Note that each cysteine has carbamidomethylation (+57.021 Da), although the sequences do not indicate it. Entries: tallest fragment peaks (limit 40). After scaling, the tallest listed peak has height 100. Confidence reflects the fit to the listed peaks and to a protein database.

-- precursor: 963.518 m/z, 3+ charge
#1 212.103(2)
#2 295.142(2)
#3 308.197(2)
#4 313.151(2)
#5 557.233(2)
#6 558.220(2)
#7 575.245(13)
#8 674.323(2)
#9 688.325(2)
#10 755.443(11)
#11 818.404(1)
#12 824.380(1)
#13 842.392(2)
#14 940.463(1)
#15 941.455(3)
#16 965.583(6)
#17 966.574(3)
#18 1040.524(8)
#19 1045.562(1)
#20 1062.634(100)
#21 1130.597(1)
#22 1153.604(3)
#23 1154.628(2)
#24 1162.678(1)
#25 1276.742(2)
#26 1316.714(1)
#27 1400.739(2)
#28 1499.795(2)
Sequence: EGGVAGLEEVVLPNTFDVPPIPQELLR
Estimated probability: 90%
PTMs: none | Chemical formula: C131H210N32O41 | Bonds covered: 8 of 26 | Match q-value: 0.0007 | From protein: DNA replication licensing factor MCM2 (mcm2, A0A0R4IF65) | Residues: 680-706 | Species: Danio rerio | Precursor neutral mass: 2887.532 Da | Order not fixed by the main ion series: E1-E9, P13-F16, D17-V18, P20-I21, P22-R27
Fragment assignments: 755.443: y6, 965.583: y8, 1062.634: y9, 1276.742: y11, 842.392: b9, 941.455: b10, 1040.524: b11, 1153.604: b12, 824.380: b9-H2O, 212.103: internal PN, 295.142: internal PNT-H2O, 308.197: internal PPI, 313.151: internal PNT, 575.245: internal PNTFD

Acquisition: The specimen is from Danio rerio. Conditions of this sample: material: regenerating mandible tissue. enzyme=trypsin. The instrument was Q Exactive HF. These are deconvoluted peaks, so an ion of higher charge, the precursor included, can appear at its 1+ m/z.